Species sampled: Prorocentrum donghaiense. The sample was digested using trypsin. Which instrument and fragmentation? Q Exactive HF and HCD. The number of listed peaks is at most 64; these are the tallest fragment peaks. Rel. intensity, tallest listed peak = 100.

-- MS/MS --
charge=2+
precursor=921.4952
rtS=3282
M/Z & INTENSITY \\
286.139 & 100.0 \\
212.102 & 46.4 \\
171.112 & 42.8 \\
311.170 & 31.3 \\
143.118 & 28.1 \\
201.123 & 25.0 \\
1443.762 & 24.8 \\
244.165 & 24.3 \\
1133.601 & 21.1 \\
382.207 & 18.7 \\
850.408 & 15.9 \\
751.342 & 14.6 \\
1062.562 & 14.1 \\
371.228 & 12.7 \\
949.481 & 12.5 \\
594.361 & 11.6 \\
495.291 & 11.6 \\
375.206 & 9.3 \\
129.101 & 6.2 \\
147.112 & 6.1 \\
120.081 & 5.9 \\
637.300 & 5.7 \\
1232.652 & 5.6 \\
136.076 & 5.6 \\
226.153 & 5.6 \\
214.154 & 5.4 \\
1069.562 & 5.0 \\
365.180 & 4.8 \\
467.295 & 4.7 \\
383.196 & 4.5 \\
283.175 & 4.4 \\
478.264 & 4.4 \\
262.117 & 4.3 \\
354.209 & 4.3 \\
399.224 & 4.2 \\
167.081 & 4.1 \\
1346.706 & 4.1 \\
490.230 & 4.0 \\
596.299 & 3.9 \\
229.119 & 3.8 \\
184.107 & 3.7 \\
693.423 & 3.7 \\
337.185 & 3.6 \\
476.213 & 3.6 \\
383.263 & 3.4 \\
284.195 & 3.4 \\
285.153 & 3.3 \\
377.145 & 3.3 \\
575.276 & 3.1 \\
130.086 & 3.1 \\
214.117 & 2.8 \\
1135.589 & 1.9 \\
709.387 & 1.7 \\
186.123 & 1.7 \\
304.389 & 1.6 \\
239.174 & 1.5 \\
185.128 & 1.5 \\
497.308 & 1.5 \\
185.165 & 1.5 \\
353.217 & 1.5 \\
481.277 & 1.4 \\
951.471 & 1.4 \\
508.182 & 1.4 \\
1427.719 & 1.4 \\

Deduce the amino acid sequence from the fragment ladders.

Precursor (2+) at m/z 921.4952: neutral mass 1840.976 Da.

y series from the C-terminal end, starting value H2O + H+ (19.018):
y1 147.112: +128.094 = K
y2 244.165: +97.053 = P
y3 375.206: +131.041 = M
y4 490.230: +115.024 = D
y5 637.300: +147.070 = F
y6 751.342: +114.042 = N
y7 850.408: +99.066 = V
y8 949.481: +99.073 = V
y9 1062.562: +113.081 = L/I
y10 1133.601: +71.039 = A
y11 1232.652: +99.051 = V
y12 1346.706: +114.054 = N
y13 1443.762: +97.056 = P
The whole peptide (MH+) lies 398.22 above the last y ion, matching residues not identified by this step

Beginning at a proton (1.007), read the b ions from the N-terminus:
b2 171.112: +170.105 = possibly A + V, or G + L/I
b3 286.139: +115.027 = D
b4 399.224: +113.085 = L/I
b? 709.387: +310.163 = residues not identified by this step

Result: <gap 170.105>DLPNVALVVNFDMPK, incomplete where a mass is shown. Read L as L or I.

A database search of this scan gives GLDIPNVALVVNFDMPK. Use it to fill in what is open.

GL weighs 170.106, for the gap of 170.105.
The whole peptide comes to 1840.976 Da, against 1840.976 measured.

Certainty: 99%
Fragment ions:
120.081 imm(F)
129.101 y1-H2O
130.086 y1-NH3
143.118 a2
147.112 y1
171.112 b2
184.107 int PN-CO
185.128 int AL
186.123 int NV-CO
201.123 int LD-CO
212.102 int PN
214.117 int NV
226.153 y2-H2O
229.119 int LD
244.165 y2
262.117 int NF
284.195 int VAL
285.153 int NVA
286.139 b3
311.170 int PNV
371.228 a4
375.206 y3
377.145 int NFD
382.207 int PNVA
383.263 int VALV
399.224 b4
476.213 int VNFD
478.264 b5-H2O
490.230 y4
495.291 int PNVAL
508.182 int NFDM
594.361 int PNVALV
637.300 y5
709.387 b7
751.342 y6
850.408 y7
949.481 y8
1062.562 y9
1133.601 y10
1232.652 y11
1346.706 y12
1443.762 y13